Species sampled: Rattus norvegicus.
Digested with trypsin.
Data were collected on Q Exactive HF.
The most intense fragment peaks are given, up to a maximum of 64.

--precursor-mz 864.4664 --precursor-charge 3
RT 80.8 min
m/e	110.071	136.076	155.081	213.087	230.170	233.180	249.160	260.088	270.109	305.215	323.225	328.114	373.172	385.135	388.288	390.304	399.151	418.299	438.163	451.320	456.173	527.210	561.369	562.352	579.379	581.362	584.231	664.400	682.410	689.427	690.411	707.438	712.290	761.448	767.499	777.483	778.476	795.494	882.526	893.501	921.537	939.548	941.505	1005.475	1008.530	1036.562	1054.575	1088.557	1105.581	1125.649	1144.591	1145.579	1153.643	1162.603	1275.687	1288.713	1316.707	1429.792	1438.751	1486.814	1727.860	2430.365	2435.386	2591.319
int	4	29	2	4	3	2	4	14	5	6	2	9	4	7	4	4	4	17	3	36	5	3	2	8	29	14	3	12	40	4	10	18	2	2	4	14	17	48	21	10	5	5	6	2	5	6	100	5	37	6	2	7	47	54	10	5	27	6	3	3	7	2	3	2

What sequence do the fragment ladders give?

The precursor ion (m/z 864.4664, charge 3+) has a neutral mass of 2590.377 Da.

From a start of water plus a proton (19.018), the y ions read from the C-terminal end:
y1 451.320: +432.302 = K(+304.21)
y2 579.379: +128.059 = Q
y3 707.438: +128.059 = Q
y4 778.476: +71.038 = A
y5 893.501: +115.025 = D
y6 1008.530: +115.029 = D
y7 1105.581: +97.051 = P
y8 1162.603: +57.022 = G
y9 1275.687: +113.084 = L/I
y10 1438.751: +163.064 = Y
Gap from the last y ion to MH+: 1152.63 = a gap, not read here

b series, N-terminal residue first, counted from a proton (1.007):
b1 418.299: +417.292 = L/I with the terminal +304.21
b2 581.362: +163.063 = Y
b3 682.410: +101.048 = T
b4 795.494: +113.084 = L/I
b5 882.526: +87.032 = S
b6 939.548: +57.022 = G
b7 1054.575: +115.027 = D
b8 1153.643: +99.068 = V
b9 1316.707: +163.064 = Y
b10 1429.792: +113.085 = L/I
b11 1486.814: +57.022 = G

Assigned peptide (tmtpro)-IYTISGDVYIGPDDAQQK(tmtpro), theoretical mass 2590.378 Da. These steps cannot tell L from I.

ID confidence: confident
Peak assignments: imm. Y 136.08, int(GP) 155.08, int(PD) 213.09, int(SGD) 260.09, int(GPD) 270.11, whole tag 305.22, int(PDD) 328.11, int(ISGD) 373.17, int(GPDD) 385.14, a1 390.30, int(PDDA) 399.15, b1 418.30, y1 451.32, int(PDDAQ) 527.21, y2-H2O 561.37, y2-NH3 562.35, y2 579.38, b2 581.36, b3-H2O 664.40, b3 682.41, y3-H2O 689.43, y3-NH3 690.41, y3 707.44, y4-NH3 761.45, a4 767.50, b4-H2O 777.48, y4 778.48, b4 795.49, b5 882.53, y5 893.50, b6-H2O 921.54, b6 939.55, y6 1008.53, b7-H2O 1036.56, b7 1054.58, y7-NH3 1088.56, y7 1105.58, a8 1125.65, y8-H2O 1144.59, y8-NH3 1145.58, b8 1153.64, y8 1162.60, y9 1275.69, a9 1288.71, b9 1316.71, b10 1429.79, y10 1438.75, b11 1486.81